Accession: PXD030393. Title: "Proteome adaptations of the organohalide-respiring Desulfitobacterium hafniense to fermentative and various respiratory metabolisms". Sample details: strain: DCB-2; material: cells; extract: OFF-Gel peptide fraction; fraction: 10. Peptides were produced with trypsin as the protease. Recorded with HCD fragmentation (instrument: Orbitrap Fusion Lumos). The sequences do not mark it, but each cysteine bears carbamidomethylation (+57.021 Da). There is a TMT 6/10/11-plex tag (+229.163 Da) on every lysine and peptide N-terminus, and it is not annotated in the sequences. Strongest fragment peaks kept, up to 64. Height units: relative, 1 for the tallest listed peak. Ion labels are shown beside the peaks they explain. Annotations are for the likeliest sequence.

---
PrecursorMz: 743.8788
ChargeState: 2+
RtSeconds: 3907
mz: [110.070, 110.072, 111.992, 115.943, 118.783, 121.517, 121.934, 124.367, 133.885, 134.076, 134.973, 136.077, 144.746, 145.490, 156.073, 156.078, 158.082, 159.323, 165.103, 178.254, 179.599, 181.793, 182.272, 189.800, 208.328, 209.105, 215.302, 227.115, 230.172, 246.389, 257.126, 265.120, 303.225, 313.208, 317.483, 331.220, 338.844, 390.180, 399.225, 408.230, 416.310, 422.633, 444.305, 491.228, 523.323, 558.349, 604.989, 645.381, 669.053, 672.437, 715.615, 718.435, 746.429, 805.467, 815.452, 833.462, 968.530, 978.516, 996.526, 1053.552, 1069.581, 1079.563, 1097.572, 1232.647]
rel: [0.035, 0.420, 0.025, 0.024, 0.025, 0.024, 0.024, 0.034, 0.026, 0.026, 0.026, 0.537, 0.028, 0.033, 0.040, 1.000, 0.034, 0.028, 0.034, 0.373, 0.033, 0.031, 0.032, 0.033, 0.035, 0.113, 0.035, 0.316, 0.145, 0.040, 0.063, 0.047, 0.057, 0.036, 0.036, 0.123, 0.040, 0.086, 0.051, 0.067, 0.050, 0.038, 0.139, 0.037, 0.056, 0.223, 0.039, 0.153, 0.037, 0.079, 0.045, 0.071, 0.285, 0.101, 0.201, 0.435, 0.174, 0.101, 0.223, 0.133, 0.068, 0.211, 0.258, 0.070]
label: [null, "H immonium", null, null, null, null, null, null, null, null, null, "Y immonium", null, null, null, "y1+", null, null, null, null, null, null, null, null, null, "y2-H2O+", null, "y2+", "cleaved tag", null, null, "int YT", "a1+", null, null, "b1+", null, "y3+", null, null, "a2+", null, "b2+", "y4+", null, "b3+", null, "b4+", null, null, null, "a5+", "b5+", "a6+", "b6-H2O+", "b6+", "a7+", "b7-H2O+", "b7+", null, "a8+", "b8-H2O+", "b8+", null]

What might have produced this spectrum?
TINSTSYTYAH, probability 99%

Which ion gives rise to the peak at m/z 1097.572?
What appears at m/z 1097.572 is b8+, namely the first 8 residues (TINSTSYT), charge 1+.